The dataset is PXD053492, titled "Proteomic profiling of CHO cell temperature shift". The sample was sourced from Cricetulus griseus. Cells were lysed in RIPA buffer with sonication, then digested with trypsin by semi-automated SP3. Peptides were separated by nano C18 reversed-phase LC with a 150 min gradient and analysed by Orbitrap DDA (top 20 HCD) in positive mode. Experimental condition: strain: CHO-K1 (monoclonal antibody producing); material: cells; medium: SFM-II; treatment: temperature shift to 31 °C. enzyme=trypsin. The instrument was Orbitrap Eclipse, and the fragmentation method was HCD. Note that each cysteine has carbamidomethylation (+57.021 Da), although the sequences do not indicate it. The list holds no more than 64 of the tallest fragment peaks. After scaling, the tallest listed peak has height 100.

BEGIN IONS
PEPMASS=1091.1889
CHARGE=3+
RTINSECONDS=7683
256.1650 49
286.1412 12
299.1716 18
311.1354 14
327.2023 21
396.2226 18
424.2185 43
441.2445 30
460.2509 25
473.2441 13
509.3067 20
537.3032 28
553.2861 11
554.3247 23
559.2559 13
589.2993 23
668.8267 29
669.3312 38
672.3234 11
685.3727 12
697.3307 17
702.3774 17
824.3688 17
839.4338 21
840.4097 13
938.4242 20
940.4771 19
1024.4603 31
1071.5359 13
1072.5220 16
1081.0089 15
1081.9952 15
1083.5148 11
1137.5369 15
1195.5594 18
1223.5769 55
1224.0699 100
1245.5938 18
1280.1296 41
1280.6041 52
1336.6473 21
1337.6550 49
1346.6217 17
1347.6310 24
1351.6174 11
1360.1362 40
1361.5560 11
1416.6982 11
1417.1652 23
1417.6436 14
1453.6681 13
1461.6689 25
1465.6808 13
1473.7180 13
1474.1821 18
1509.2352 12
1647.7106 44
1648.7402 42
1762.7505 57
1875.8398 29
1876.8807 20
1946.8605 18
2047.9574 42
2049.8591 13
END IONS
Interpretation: no confident match
Observed mass: 3270.545 Da